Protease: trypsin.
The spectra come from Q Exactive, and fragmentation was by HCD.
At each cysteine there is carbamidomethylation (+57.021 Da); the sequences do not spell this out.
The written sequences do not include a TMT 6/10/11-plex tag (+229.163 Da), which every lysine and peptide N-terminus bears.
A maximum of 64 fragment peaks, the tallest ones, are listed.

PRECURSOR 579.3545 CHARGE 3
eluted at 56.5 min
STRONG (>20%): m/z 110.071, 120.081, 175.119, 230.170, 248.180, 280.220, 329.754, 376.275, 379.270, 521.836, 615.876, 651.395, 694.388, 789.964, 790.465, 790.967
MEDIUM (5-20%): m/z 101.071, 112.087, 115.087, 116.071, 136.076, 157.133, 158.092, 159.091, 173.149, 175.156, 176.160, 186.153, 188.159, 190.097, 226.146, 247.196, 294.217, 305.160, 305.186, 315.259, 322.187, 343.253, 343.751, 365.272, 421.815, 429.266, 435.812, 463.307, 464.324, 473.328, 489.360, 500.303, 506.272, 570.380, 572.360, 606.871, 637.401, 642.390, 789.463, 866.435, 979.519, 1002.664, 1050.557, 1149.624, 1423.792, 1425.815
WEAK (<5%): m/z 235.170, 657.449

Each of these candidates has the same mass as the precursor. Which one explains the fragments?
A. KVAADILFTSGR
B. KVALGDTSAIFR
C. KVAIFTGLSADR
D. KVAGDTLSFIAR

The answer is B.

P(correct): 99%
Peaks accounted for: 112.087 (imm. R-NH3) | 120.081 (imm. F) | 158.092 (y1-NH3) | 175.119 (y1) | 230.170 (intact tag) | 294.217 (b1^2+) | 305.160 (y2-NH3) | 322.187 (y2) | 343.751 (b2^2+) | 379.270 (b3^2+) | 435.812 (b4^2+) | 464.324 (b5^2+) | 521.836 (b6^2+) | 572.360 (b7^2+) | 606.871 (b8-H2O^2+) | 615.876 (b8^2+) | 642.390 (b9-H2O^2+) | 651.395 (b9^2+) | 694.388 (y6) | 866.435 (y8) | 979.519 (y9) | 1050.557 (y10) | 1149.624 (y11)